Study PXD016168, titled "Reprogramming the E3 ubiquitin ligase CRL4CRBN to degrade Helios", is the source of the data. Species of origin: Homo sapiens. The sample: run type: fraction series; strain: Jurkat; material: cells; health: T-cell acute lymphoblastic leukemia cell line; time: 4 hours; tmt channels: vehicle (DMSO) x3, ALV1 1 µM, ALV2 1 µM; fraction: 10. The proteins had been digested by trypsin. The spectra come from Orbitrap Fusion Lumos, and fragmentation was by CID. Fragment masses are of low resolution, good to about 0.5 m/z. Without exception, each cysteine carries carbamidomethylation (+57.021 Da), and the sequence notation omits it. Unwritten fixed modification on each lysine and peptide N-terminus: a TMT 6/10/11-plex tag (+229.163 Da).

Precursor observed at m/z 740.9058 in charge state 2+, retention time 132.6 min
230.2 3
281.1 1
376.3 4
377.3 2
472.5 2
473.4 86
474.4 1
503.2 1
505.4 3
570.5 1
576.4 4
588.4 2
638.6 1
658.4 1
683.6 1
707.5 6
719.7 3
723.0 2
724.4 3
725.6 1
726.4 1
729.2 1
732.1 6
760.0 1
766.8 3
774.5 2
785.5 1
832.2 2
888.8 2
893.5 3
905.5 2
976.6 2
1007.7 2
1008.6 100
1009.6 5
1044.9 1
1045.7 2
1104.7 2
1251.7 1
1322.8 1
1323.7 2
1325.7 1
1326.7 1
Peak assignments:
1008.6 → b6
473.4 → y2
732.1 → prec-H2O^2
707.5 → b4
1009.6 → b6 M+1
376.3 → y1
576.4 → b3
893.5 → b5
505.4 → b2
976.6 → y6
774.5 → y4
905.5 → y5
588.4 → y3
474.4 → y2 M+1
Call: FQAMWDPK
Confidence in the match: high
Molecular formula: C64[13C]8H107N13[15N]2O16S | Calculated monoisotopic mass: 1479.7950 Da | Mass error: +1.4 ppm | Explained intensity: 83% | Bond coverage: 6 of 7 | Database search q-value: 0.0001 | Observed mass: 1479.797 Da